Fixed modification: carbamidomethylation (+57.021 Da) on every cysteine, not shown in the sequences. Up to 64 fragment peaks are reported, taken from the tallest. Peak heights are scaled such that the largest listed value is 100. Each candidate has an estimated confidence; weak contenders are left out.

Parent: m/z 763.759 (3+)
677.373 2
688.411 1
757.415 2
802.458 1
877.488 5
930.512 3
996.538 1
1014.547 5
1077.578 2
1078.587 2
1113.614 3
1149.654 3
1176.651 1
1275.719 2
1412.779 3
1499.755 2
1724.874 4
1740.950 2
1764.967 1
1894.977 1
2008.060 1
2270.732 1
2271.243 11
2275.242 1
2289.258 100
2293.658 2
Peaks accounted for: y5+ = 677.373, b6+ = 688.411, b13++ = 757.415, b7+ = 802.458, y7+ = 877.488, b8+ = 930.512, y8-H2O+ = 996.538, y8+ = 1014.547, b9+ = 1077.578, b9+ iso1 = 1078.587, y9+ = 1113.614, b10+ = 1176.651, b11+ = 1275.719, b12+ = 1412.779, b15+ = 1740.950, prec+ = 2289.258
First choice: RTVAFLNQFVVHTVQFLNR (99%)
Formula: C106H165N31O26
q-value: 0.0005
Protein's organism: Mus musculus
Neutral mass: 2288.255 Da

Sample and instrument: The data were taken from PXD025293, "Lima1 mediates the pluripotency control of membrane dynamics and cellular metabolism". Sample origin: Mus musculus. Sample details: treatment: proximity-dependent biotinylation of Lima1 interactors; extract: anti-biotin antibody enrichment of biotinylated peptides. Protease for the digest: trypsin. Instrument used: timsTOF Pro. Where isotope peaks gave a fragment's charge, it was converted to its singly charged m/z.